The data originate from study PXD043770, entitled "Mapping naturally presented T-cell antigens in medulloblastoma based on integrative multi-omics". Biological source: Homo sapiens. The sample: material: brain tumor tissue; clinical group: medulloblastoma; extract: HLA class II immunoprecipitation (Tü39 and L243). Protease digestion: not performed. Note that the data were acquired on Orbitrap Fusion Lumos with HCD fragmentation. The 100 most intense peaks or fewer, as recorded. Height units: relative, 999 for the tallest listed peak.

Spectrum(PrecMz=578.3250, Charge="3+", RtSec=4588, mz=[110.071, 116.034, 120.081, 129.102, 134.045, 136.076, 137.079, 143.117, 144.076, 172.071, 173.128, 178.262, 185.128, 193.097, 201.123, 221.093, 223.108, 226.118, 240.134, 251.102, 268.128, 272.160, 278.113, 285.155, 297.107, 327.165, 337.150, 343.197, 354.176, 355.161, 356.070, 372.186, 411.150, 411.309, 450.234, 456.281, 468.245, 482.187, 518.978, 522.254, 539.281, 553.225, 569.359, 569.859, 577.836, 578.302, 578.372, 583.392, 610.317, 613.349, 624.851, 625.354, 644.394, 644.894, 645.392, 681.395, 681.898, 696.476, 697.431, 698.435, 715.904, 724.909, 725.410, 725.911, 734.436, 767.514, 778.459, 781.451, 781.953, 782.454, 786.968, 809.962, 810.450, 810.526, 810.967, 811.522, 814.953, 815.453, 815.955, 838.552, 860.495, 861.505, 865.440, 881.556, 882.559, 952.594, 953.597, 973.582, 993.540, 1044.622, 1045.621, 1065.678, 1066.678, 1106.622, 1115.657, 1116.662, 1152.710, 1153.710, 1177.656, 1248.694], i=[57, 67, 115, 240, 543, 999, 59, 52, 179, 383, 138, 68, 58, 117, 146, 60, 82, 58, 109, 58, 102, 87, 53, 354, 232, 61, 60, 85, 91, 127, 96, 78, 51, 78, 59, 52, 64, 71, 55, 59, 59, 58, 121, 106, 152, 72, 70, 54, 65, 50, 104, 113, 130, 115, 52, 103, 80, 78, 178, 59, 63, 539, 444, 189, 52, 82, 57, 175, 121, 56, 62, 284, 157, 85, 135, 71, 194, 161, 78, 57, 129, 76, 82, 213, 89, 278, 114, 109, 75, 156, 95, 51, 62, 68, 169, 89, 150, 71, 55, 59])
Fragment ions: 134.045 (y1 +D), 297.107 (y2 +Y), 411.150 (y4 +GG), 482.187 (y5 +A), 553.225 (y6 +A), 865.440 (y9 +KAL), 993.540 (y10 +K), 1106.622 (y11 +L), 1177.656 (y12 +A), 1248.694 (y13 +A), 624.851 (y13 2+), 681.395 (y14 2+ +L), 724.909 (y15 2+ +S), 781.451 (y16 2+ +L), 809.962 (y17 2+ +G), 172.071 (b2 +NG), 285.155 (b3 +L), 372.186 (b4 +S), 116.034 (y1-H2O), 715.904 (y15-H2O 2+), 268.128 (b3-NH3), 354.176 (b4-H2O), 355.161 (b4-NH3), 468.245 (b5-NH3), 539.281 (b6-NH3), 610.317 (b7-NH3), 144.076 (a2), 173.128 (int. LS-CO), 185.128 (int. LA), 193.097 (int. GY-CO), 201.123 (int. LS), 221.093 (int. GY), 272.160 (int. SLA), 278.113 (int. GGY), 343.197 (int. SLAA), 136.076 (immonium Y), 137.079 (immonium Y isotope), 625.354 (y13 2+ isotope), 681.898 (y14 2+ isotope), 725.410 (y15 2+ isotope), 725.911 (y15 2+ 2nd isotope), 781.953 (y16 2+ isotope), 782.454 (y16 2+ 2nd isotope)
Sequence: NGLSLAALKKALAAGGYD (99%)
PTMs: none
Molecular formula: C77H129N21O24
Theoretical neutral mass: 1731.9519 Da
Share of listed intensity explained: 55%
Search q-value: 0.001
From protein: Histone H1.5 (H1-5, P16401)
Location: 58-75
Neutral mass: 1731.953 Da